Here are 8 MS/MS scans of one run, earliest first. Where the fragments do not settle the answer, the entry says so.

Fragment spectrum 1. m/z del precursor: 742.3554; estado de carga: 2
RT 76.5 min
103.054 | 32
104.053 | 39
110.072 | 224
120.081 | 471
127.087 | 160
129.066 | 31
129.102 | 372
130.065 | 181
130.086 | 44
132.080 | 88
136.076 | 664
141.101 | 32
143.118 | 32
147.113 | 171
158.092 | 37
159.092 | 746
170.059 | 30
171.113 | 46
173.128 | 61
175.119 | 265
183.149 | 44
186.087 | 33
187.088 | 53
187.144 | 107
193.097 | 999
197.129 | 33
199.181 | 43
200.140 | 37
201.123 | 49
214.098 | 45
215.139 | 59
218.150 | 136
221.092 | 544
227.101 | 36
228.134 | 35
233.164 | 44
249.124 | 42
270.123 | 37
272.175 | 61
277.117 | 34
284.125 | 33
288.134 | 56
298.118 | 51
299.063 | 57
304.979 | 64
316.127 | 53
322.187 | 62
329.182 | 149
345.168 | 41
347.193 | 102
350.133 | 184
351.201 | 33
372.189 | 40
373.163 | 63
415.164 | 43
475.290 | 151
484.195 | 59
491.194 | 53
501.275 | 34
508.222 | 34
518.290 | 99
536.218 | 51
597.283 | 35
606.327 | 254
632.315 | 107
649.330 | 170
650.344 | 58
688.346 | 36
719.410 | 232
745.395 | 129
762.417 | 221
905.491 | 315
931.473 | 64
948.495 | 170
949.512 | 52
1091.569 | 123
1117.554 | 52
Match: GYEWWIMK(+43.01)EAK
How sure: more likely than not
Close rivals: -
Peak identities: a2+ at 193.097, immonium W at 159.092, immonium Y at 136.076, b2+ at 221.092, y1-H2O+ at 129.102, y6+ at 762.417, b3+ at 350.133, y1+ at 147.113, y7+ at 948.495, y5+ at 649.330, y3-H2O+ at 329.182, y2+ at 218.150, y6-NH3+ at 745.395, y9++ at 632.315, y3+ at 347.193, y4+ at 518.290, y7-NH3+ at 931.473, internal WW at 373.163, internal EW-CO at 288.134, internal EW at 316.127, y8-NH3+ at 1117.554, b4+ at 536.218, internal EW-H2O at 298.118, y2-NH3+ at 201.123, y1-NH3+ at 130.086, internal WW-CO at 345.168, internal K(+43.01)EA at 372.189, immonium M at 104.053, y2-H2O+ at 200.140, a4+ at 508.222, y4-NH3+ at 501.275

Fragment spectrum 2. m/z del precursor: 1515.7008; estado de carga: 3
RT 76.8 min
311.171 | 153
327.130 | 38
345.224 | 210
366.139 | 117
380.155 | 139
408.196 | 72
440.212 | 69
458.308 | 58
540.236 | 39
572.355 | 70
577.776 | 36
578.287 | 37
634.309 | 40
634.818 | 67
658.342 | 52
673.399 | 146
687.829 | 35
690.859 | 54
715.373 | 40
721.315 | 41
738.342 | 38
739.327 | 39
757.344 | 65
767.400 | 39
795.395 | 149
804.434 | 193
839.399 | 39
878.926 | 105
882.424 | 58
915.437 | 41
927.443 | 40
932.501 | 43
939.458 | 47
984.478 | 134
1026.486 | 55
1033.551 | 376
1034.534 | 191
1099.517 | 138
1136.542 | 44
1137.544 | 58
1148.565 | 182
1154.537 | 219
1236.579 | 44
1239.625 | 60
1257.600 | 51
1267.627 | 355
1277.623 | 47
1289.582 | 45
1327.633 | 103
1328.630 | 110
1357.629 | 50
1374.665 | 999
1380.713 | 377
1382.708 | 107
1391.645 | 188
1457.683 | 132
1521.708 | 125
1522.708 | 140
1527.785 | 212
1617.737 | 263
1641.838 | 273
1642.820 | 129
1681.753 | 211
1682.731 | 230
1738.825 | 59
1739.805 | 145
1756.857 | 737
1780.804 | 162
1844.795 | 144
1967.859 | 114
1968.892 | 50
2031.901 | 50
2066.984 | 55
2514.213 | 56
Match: MYLLHHSGSQILFNDPNVETTDWYC(+57.02)M(+15.99)PEDTQMTNIIGR picked at isotope +2
How sure: highly likely
Close rivals: -
Order not shown by the fragments: M1-L3, L4-H5, E19-W23, I36-R38
Peak identities: y12+ at 1374.665, b15+ at 1756.857, b12+ at 1380.713, y9+ at 1033.551, b11+ at 1267.627, b14+ at 1641.838, y14-CH4SO+ at 1617.737, b10+ at 1154.537, b13+ at 1527.785, y14+ at 1681.753, y3+ at 345.224, y7+ at 804.434, y10+ at 1148.565, y15-CH4SO+ at 1780.804, internal PNV at 311.171, b6+ at 795.395, y6+ at 673.399, b15-NH3+ at 1739.805, y15+ at 1844.795, y13+ M+1 at 1522.708, b17++ at 984.478, y13+ at 1521.708, b15++ at 878.926, b3+ at 408.196, y5+ at 572.355, internal PNVE at 440.212, a11+ at 1239.625, b15-H2O+ at 1738.825, y4+ at 458.308, b7+ at 882.424, b10-H2O+ M+1 at 1137.544, b9+ at 1026.486, b18+ at 2066.984, b12++ at 690.859, b5+ at 658.342, y12-NH3+ at 1357.629, b8+ at 939.458, y11+ at 1277.623, b10-H2O+ at 1136.542, y8+ at 932.501, b11++ at 634.309, b16++ at 927.443, a6+ at 767.400, internal NDP at 327.130, b10++ at 577.776, y12++ at 687.829

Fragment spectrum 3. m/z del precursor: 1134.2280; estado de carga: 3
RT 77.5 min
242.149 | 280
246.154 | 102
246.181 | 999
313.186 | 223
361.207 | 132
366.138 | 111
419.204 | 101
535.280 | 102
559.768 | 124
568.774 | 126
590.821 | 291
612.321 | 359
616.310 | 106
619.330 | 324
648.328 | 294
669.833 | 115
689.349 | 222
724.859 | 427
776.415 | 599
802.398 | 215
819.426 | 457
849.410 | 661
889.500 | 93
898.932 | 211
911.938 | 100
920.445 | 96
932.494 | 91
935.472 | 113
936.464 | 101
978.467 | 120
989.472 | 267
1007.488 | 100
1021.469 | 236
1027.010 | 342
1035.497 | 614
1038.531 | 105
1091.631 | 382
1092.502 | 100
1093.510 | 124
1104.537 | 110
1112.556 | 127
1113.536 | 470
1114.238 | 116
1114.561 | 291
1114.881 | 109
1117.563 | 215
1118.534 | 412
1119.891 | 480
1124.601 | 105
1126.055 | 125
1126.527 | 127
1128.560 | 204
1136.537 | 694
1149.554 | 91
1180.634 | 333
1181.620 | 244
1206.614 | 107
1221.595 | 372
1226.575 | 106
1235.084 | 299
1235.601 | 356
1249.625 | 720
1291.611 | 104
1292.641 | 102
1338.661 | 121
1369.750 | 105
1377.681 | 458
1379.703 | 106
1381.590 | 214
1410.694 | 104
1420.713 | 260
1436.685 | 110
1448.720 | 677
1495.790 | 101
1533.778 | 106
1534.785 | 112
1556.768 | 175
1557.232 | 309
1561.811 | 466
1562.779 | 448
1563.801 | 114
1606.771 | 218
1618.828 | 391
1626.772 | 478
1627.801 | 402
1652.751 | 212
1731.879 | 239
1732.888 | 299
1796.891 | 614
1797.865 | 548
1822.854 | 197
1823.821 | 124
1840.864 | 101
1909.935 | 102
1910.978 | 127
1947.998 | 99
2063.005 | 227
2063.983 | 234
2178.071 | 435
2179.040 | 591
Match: FRDSITEWTIQAIGISEDDGPHIAESK(+43.01)DVK
How sure: more likely than not
Close rivals: -
Peak identities: y2+ at 246.181, b10+ at 1249.625, b9+ at 1136.537, b12+ at 1448.720, b7+ at 849.410, b8+ at 1035.497, b13+ at 1561.811, b11+ at 1377.681, y7+ at 819.426, b19+ at 2178.071, b12++ at 724.859, b9-H2O+ at 1118.534, b29++ at 1627.801, b14+ at 1618.828, y11++ at 612.321, b5+ at 619.330, b22++ at 1235.084, b15+ M+1 at 1732.888, internal IQ at 242.149, a12+ at 1420.713, b15+ at 1731.879, b18+ at 2063.005, internal IQA at 313.186, b11++ at 689.349, y7-NH3+ at 802.398, y15-NH3+ at 1652.751, prec-NH3+++ at 1128.560, y17-NH3+ at 1822.854, y3+ at 361.207, b9++ at 568.774, b9-H2O++ at 559.768, y12+ at 1338.661, y12++ at 669.833, y13-NH3+ at 1436.685, y11-NH3+ at 1206.614, b22-NH3++ at 1226.575, b10-H2O++ at 616.310, b23++ at 1291.611, y9++ at 535.280, b3+ at 419.204, y17-NH3++ at 911.938, a8+ at 1007.488, b17+ at 1947.998, y17++ at 920.445, y8+ at 932.494

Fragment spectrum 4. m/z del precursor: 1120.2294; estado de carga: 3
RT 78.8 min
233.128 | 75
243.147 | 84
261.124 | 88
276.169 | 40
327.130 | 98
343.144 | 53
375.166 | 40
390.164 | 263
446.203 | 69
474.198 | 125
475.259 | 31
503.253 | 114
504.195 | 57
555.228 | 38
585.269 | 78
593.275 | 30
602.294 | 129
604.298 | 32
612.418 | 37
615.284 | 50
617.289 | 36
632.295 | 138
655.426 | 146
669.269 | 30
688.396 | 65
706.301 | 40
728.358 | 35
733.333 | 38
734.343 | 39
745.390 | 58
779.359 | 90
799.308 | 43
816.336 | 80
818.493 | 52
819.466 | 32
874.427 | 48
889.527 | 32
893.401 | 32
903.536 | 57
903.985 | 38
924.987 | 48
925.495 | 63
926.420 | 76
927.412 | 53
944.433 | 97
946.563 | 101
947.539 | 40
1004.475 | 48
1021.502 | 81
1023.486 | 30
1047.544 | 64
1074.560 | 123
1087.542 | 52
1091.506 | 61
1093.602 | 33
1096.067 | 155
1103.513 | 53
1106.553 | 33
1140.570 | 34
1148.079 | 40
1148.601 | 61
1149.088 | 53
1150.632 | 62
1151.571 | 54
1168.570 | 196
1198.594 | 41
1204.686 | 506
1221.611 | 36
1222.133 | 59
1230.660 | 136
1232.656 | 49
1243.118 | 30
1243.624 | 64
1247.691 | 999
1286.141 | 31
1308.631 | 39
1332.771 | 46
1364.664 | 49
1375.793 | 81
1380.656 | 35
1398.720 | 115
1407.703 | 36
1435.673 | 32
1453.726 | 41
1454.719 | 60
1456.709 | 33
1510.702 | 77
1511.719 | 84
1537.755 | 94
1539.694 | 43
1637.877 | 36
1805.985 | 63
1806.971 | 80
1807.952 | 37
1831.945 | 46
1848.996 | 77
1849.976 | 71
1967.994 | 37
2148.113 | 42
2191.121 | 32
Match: KNPYEIEFFPNMPDNFKPGFGAYPVK(+43.01)IR
How sure: highly likely
Close rivals: -
Error: +0.6 ppm
Order not shown by the fragments: K1-N2, P3-Y4, N11-M12, P13-F16, P24-R28
Peak identities: y11+ at 1247.691, internal PYE at 390.164, b9+ at 1168.570, y19++ at 1096.067, y5+ at 655.426, b5+ at 632.295, y11-NH3+ at 1230.660, internal PDNFK at 602.294, internal PDNF at 474.198, b4+ at 503.253, y8+ at 946.563, internal PDN at 327.130, internal PYEIEF at 779.359, internal PY at 261.124, b2+ at 243.147, y12+ at 1375.793, b8+ at 1021.502, y16+ at 1848.996, b12+ at 1510.702, internal PY-CO at 233.128, y12++ at 688.396, y18++ at 1047.544, y21++ M+1 at 1243.624, y16++ M+1 at 925.495, y10+ at 1150.632, b6+ at 745.390, internal PNM at 343.144, y19-NH3++ at 1087.542, y6+ at 818.493, b5-NH3+ at 615.284, y16++ at 924.987, b7+ at 874.427, b8-NH3+ at 1004.475, y16-NH3+ at 1831.945, internal FK at 276.169, internal NPY at 375.166, internal PNMPD at 555.228, b6-NH3+ at 728.358, a9+ at 1140.570, y9+ at 1093.602, y7+ at 889.527, y19+ at 2191.121, y21++ at 1243.118, internal PNMPDN at 669.269, internal PGFGAY at 593.275

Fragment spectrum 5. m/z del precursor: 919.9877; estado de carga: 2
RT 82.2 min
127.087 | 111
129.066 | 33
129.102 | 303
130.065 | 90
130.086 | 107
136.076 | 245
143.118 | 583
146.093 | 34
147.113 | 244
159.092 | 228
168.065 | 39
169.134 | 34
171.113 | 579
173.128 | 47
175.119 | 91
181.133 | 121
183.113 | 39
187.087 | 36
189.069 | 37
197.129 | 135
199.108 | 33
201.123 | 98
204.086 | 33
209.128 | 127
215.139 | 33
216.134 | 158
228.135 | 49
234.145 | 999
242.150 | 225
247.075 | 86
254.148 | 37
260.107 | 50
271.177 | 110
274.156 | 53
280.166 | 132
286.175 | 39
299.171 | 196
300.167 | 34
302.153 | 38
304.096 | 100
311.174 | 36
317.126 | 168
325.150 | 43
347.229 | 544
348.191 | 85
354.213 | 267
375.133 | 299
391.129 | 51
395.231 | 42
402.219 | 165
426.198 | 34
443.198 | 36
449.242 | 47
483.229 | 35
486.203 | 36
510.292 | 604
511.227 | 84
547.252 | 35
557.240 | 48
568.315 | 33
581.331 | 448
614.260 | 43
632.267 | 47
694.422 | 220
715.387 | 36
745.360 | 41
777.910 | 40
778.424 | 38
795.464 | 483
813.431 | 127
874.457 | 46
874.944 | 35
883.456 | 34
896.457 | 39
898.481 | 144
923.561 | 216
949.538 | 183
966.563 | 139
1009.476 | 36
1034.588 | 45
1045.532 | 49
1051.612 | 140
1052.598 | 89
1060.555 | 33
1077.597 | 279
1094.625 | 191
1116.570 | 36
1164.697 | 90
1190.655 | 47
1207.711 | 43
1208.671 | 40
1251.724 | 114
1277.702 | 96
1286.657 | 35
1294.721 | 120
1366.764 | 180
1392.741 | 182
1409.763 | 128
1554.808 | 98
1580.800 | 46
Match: GIAGMDSLEK(+42.01)TLAYISK
How sure: highly likely
Close rivals: -
Error: +6.1 ppm
Order not shown by the fragments: G1-I2, E9-K10
Peak identities: y2+ at 234.145, y4+ at 510.292, a2+ at 143.118, b2+ at 171.113, y3+ at 347.229, y7+ at 795.464, y5+ at 581.331, y1-H2O+ at 129.102, internal AGMD at 375.133, y9-NH3+ at 1077.597, immonium Y at 136.076, y1+ at 147.113, b3+ at 242.150, y6+ at 694.422, b4+ at 299.171, y9+ at 1094.625, y12-NH3+ at 1392.741, y2-H2O+ at 216.134, internal TL-H2O at 197.129, y12+ at 1409.763, y11+ at 1294.721, a4+ at 271.177, y1-NH3+ at 130.086, internal GMD at 304.096, internal SL at 201.123, y11-NH3+ at 1277.702, internal MD at 247.075, internal LAY at 348.191, internal GMDS at 391.129, internal AGM at 260.107, b7+ at 632.267, y10-NH3+ at 1190.655, internal TLAY at 449.242, internal SL-CO at 173.128, y14-NH3+ at 1580.800, y10+ at 1207.711, b7-H2O+ at 614.260, b8+ at 745.360, internal SL-H2O at 183.113, internal TLA at 286.175, y7-NH3+ at 778.424, internal GM at 189.069, internal TL at 215.139, internal AG at 129.066

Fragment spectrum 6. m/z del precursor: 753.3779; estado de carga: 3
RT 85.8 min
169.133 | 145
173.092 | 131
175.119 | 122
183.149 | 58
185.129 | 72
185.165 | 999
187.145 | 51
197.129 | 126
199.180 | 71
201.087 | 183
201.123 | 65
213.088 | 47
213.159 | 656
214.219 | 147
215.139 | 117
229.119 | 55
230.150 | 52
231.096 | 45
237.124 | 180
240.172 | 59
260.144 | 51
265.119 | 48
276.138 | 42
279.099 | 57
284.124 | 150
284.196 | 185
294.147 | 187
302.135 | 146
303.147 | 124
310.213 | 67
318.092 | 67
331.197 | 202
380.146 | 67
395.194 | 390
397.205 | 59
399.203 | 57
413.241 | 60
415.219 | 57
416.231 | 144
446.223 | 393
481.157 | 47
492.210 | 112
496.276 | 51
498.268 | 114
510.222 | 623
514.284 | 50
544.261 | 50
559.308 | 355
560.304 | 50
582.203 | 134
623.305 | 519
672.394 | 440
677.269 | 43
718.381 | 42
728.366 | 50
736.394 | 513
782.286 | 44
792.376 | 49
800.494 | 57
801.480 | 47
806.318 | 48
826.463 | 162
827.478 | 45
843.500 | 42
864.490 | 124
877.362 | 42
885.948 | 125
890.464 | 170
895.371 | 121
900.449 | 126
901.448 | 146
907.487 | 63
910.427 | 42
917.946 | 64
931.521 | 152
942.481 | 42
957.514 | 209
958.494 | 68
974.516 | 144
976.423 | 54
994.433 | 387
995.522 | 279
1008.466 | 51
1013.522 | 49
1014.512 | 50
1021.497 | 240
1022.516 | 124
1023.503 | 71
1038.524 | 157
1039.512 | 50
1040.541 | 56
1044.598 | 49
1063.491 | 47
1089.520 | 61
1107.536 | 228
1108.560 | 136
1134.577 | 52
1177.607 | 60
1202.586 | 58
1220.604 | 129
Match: VLAETYDSDLIMK(+43.01)LIDTM(+15.99)K
How sure: highly likely
Close rivals: -
Error: -4.6 ppm
Order not shown by the fragments: V1-L2, Y6-D7, S8-D9, M18-K19
Peak identities: a2+ at 185.165, b2+ at 213.159, y4+ at 510.222, y5+ at 623.305, y6+ at 736.394, y6-CH4SO+ at 672.394, y4-CH4SO+ at 446.223, y3+ at 395.194, b9+ at 994.433, y5-CH4SO+ at 559.308, y8-NH3+ at 1021.497, b10+ at 1107.536, y3-CH4SO+ at 331.197, y2+ at 294.147, b3+ at 284.196, internal AE at 201.087, internal TY-CO at 237.124, y7-NH3+ at 890.464, y8+ at 1038.524, internal AET-H2O at 284.124, internal AET at 302.135, internal IMK(+43.01) at 416.231, internal AE-CO at 173.092, b11+ at 1220.604, y5-H2O++ at 303.147, y4-H2O+ at 492.210, internal LA at 185.129, y17++ at 1023.503, internal DSD at 318.092, internal TYD at 380.146, internal DL-CO at 201.123, y7+ at 907.487, b10-H2O+ at 1089.520, b4+ at 413.241, b11-H2O+ at 1202.586, internal YD at 279.099, internal LAET at 415.219, internal DL at 229.119, b9-H2O+ at 976.423, y9-NH3+ at 1134.577, y2-CH4SO+ at 230.150, b5-H2O+ at 496.276, b5+ at 514.284, b7+ at 792.376, internal TY at 265.119, internal ET-H2O at 213.088, internal YDSD at 481.157, internal ET at 231.096, y2-H2O+ at 276.138, y6-H2O+ at 718.381

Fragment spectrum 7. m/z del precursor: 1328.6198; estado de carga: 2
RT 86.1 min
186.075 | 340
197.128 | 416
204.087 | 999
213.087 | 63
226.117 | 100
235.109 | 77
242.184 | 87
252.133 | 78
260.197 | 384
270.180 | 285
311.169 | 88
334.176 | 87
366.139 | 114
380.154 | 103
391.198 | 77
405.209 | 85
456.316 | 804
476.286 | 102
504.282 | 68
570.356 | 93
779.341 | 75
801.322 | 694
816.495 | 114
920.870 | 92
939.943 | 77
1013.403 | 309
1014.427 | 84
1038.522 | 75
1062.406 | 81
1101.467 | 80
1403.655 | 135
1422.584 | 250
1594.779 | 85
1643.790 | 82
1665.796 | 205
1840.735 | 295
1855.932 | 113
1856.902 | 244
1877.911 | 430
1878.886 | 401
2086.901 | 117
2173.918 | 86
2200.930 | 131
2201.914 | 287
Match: VGIYAC(+57.02)DPDAYTTFEDVFNPVIK with a sodium ion in place of a proton (+21.982 Da) (unlocalised)
How sure: about even
Close rivals: -
Peak identities: y4+ at 456.316, y16+ at 1877.911, y2+ at 260.197, b16+ at 1840.735, b3+ at 270.180, y14+ at 1665.796, b19+ at 2200.930, b18+ at 2086.901, y7+ at 816.495, a5+ at 476.286, y5+ at 570.356, a3+ at 242.184, internal GIY at 334.176, y13+ at 1594.779, b7+ at 779.341, b5+ at 504.282

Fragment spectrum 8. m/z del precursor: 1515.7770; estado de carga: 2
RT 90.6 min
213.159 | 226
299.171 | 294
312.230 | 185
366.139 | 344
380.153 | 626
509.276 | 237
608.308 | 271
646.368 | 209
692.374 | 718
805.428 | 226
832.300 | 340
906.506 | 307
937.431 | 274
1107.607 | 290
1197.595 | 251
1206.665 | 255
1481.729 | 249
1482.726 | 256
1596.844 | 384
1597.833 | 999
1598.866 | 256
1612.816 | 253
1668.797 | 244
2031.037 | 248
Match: LVVYFVNAGGEIVADGLNFIVDDAFENK picked at isotope +2
How sure: more likely than not
Close rivals: LVVYFVNAGGEIVADGLN(+0.98)FIVDDAFENK picked at isotope +1 (less likely)
Peak identities, assuming the first: b8+ at 906.506, y8+ at 937.431, y5+ at 608.308, y13+ M+1 at 1482.726, y10+ at 1197.595, y13+ at 1481.729, internal VVYF at 509.276, b2+ at 213.159, b3+ at 312.230

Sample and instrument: Origin (species): Dreissena polymorpha. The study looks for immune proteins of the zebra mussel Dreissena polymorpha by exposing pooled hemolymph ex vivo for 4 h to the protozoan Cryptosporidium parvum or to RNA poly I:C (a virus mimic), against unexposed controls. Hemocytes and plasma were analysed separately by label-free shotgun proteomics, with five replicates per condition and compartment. For digestion, trypsin was used. Which instrument? Q Exactive HF.